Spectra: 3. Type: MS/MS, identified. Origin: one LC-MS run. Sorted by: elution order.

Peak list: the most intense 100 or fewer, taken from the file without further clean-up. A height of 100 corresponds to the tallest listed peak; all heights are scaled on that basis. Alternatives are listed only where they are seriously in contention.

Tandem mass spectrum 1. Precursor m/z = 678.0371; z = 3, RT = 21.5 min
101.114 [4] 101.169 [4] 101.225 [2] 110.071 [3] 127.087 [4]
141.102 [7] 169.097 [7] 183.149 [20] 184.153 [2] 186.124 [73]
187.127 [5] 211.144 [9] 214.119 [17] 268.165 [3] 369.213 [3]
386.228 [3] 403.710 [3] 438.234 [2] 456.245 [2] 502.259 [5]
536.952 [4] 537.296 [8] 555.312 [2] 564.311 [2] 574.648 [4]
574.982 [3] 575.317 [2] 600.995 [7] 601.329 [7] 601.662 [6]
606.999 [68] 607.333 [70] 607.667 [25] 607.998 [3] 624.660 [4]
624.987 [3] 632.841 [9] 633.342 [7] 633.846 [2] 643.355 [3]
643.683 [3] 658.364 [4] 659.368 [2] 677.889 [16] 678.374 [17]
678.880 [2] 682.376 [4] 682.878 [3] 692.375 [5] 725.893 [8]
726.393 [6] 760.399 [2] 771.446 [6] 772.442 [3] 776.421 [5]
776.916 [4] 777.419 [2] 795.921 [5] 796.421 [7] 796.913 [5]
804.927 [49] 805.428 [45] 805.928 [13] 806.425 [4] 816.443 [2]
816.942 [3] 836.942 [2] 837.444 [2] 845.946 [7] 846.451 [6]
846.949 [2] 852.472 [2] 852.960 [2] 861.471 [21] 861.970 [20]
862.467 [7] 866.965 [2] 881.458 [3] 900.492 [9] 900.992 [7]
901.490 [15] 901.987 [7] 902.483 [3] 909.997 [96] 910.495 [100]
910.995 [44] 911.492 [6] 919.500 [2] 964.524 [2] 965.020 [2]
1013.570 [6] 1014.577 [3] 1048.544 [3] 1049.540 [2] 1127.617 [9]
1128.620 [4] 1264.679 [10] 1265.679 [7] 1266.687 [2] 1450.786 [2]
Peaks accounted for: 502.259 is y6, 658.364 is y7 +R, 771.446 is y8 +I, 386.228 is y8++, 900.492 is y9 +E, 1013.570 is y10 +I, 1127.617 is y11 +N, 564.311 is y11++, 1264.679 is y12 +H, 632.841 is y12++, 682.376 is y13++ +V, 1450.786 is y14 +S, 725.893 is y14++, 776.421 is y15++ +T, 804.927 is y16++ +G, 861.471 is y17++ +L, 574.648 is y17+++, 909.997 is y18++ +P, 606.999 is y18+++, 214.119 is b2 +NV, 555.312 is y11-H2O++, 795.921 is y16-H2O++, 796.421 is y16-NH3++, 852.472 is y17-H2O++, 852.960 is y17-NH3++, 901.490 is y18-NH3++, 186.124 is a2, 183.149 is PL-CO internal, 211.144 is PL internal, 268.165 is PLG internal, 369.213 is PLGT internal, 456.245 is PLGTS internal, 110.071 is imm. H, 184.153 is PL-CO internal 13C, 187.127 is a2 13C, 574.982 is y17+++ 13C, 575.317 is y17+++ 13C2, 607.333 is y18+++ 13C, 607.667 is y18+++ 13C2, 607.998 is y18+++ 13C3, 633.342 is y12++ 13C, 633.846 is y12++ 13C2, 659.368 is y7 13C, 682.878 is y13++ 13C, 726.393 is y14++ 13C, 776.916 is y15++ 13C, 777.419 is y15++ 13C2, 805.428 is y16++ 13C, 805.928 is y16++ 13C2, 806.425 is y16++ 13C3, 861.970 is y17++ 13C, 862.467 is y17++ 13C2, 901.987 is y18-NH3++ 13C, 902.483 is y18-NH3++ 13C2, 910.495 is y18++ 13C, 910.995 is y18++ 13C2, 911.492 is y18++ 13C3, 1014.577 is y10 13C, 1128.620 is y11 13C, 1265.679 is y12 13C, 1266.687 is y12 13C2
Top hit: NVPLGTSVHNIEIRPGSGGK - very strong
Calculated monoisotopic mass: 2031.0861 Da; Source protein: Large ribosomal subunit protein uL2 (rplB, B2UMT7); Species: Akkermansia muciniphila; Residues the ladder does not order: N1-V2, P15-K20

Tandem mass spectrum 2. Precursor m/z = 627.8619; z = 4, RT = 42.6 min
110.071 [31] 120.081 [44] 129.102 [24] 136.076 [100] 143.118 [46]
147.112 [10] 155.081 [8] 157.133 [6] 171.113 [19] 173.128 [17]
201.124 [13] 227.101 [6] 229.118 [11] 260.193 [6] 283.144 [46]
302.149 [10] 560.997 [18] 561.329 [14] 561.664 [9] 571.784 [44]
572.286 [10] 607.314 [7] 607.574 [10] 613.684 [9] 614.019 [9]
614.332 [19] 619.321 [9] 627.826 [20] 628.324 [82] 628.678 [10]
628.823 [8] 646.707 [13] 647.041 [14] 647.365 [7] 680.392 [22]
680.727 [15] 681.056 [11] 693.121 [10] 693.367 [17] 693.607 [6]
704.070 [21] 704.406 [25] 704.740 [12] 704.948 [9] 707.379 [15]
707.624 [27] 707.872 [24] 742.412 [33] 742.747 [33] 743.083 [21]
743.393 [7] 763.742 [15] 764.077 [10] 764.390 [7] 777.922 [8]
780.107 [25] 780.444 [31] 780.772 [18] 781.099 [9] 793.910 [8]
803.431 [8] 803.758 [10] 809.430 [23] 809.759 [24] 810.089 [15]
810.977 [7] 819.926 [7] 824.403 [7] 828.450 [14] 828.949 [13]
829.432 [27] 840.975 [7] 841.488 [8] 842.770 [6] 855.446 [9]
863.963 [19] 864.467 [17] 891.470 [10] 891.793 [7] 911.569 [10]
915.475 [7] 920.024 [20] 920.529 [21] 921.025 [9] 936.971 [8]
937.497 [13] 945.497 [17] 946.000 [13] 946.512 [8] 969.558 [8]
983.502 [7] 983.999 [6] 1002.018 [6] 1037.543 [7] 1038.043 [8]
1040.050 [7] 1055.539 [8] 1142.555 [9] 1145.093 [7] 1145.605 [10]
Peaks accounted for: 147.112 is y1 +K, 260.193 is y2 +L, 704.948 is y12++, 920.024 is y16++, 613.684 is y16+++, 969.558 is y17++ +V, 646.707 is y17+++, 680.392 is y18+++ +T, 704.070 is y19+++ +A, 742.412 is y20+++ +D, 780.107 is y21+++ +L, 171.113 is b2 +GI, 129.102 is y1-H2O, 143.118 is a2, 110.071 is imm. H, 120.081 is imm. F, 614.019 is y16+++ 13C, 647.041 is y17+++ 13C, 680.727 is y18+++ 13C, 681.056 is y18+++ 13C2, 704.406 is y19+++ 13C, 704.740 is y19+++ 13C2, 742.747 is y20+++ 13C, 743.083 is y20+++ 13C2, 780.444 is y21+++ 13C, 780.772 is y21+++ 13C2, 920.529 is y16++ 13C, 921.025 is y16++ 13C2
Top hit: GILDATVSMPDGRLFRLVGIHLK - strong
Calculated monoisotopic mass: 2507.4046 Da; Source protein: Endonuclease/exonuclease/phosphatase (Amuc_1518, B2ULF2); Species: Akkermansia muciniphila; Residues the ladder does not order: G1-I2, S8-D11, G12-H21

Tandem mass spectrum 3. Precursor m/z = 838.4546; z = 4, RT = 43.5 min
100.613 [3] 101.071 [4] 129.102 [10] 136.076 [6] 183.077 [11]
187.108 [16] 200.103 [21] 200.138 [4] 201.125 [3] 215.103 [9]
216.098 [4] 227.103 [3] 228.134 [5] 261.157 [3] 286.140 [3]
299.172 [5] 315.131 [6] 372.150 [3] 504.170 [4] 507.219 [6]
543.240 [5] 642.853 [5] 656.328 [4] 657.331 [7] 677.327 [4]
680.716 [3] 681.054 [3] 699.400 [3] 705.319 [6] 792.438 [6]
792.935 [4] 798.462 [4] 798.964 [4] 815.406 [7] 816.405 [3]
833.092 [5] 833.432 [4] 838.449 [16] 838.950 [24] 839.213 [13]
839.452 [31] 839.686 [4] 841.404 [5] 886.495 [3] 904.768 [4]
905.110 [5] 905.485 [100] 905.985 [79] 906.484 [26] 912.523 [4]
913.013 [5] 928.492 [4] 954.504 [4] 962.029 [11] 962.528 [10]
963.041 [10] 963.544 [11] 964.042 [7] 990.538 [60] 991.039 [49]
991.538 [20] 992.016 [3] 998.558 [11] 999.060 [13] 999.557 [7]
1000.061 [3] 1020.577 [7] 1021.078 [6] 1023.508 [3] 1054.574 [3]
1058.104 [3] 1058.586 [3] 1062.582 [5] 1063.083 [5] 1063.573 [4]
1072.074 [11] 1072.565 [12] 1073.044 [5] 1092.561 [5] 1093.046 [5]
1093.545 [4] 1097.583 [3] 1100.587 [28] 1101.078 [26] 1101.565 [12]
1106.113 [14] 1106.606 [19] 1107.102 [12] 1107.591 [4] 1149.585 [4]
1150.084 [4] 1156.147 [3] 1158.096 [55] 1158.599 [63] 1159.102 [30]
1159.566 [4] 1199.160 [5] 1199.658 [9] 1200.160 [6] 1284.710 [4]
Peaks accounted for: 261.157 is y2 +NK, 798.462 is y14++, 912.523 is y16++ +DI, 998.558 is y18++ +AT, 1062.582 is y19++ +Q, 1106.113 is y20++ +S, 1199.160 is y22++ +SV, 215.103 is b2 +DV, 286.140 is b3 +A, 543.240 is b5 +QE, 656.328 is b6 +I, 841.404 is b8 +QG, 954.504 is b9 +L, 129.102 is y1-H2O, 1097.583 is y20-NH3++, 1023.508 is b10-H2O, 187.108 is a2, 838.449 is prec++++, 101.071 is imm. Q, 136.076 is imm. Y, 798.964 is y14++ 13C, 999.060 is y18++ 13C, 999.557 is y18++ 13C2, 1000.061 is y18++ 13C3, 1063.083 is y19++ 13C, 1106.606 is y20++ 13C, 1107.102 is y20++ 13C2, 1199.658 is y22++ 13C, 1200.160 is y22++ 13C2
Top hit: DVAQEIQGLSVSQATDILSYTPKKGAYLLNK - very strong
Calculated monoisotopic mass: 3349.7769 Da; Source protein: Large ribosomal subunit protein uL22 (rplV, B2UMT4); Species: Akkermansia muciniphila; Residues the ladder does not order: D1-V2, Q4-E5, Q7-G8, S10-V11, A14-T15, D16-I17, L18-L29, N30-K31
Probably co-isolated: AQDGYGLPEWIRISIGTPAENAR, 3+, precursor 838.77. Ions: 200.103 is b2, 315.131 is b3, 372.150 is b4, 657.331 is y6, 705.319 is b7, 815.406 is y8, 1284.710 is y12

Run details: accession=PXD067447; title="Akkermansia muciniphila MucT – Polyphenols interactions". The origin of the sample is Akkermansia muciniphila ATCC BAA-835. The sample: strain: MucT (ATCC BAA-835); material: cells; medium: basal medium; treatment: vehicle control; time: 12 h. Digestion: trypsin. Fragmentation by HCD; spectra measured on Orbitrap Exploris 480.